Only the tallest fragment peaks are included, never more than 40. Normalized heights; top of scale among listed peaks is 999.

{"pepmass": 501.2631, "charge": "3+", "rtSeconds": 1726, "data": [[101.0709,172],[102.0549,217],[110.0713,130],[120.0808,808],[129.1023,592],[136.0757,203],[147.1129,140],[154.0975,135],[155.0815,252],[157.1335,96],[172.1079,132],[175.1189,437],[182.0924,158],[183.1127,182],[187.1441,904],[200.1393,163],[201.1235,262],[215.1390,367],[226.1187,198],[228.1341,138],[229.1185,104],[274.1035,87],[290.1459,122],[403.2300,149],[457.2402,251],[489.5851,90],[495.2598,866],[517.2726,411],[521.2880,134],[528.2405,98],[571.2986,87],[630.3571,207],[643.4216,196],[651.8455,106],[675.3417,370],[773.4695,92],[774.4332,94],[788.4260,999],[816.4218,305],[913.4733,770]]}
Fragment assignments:
175.1189	y1+ +R
290.1459	y2+ +D
403.2300	y3+ +I
517.2726	y4+ +N
630.3571	y5+ +L
816.4218	y7+ +GE
913.4733	y8+ +P
457.2402	y8++
521.2880	y9++ +K
651.8455	y11++ +FN
182.0924	b2-H2O+
571.2986	b5-H2O+
101.0709	a1+
172.1079	a2+
495.2598	precursor-H2O+++
155.0815	internal PG
200.1393	internal LN-CO
201.1235	internal ID-CO
228.1341	internal LN
229.1185	internal ID
102.0549	E immonium
120.0808	F immonium
Best candidate: QAFNKPGELNIDR (99%)
Modified residues: none; Calculated monoisotopic mass: 1500.7685 Da; Mass error: -0.7 ppm; Explained intensity: 56%; Measured neutral mass: 1500.767 Da; Order taken from the database: Q1-A2, F3-N4, G7-E8

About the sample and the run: Digestion enzyme: trypsin. Data were collected with HCD fragmentation on Orbitrap Exploris 480.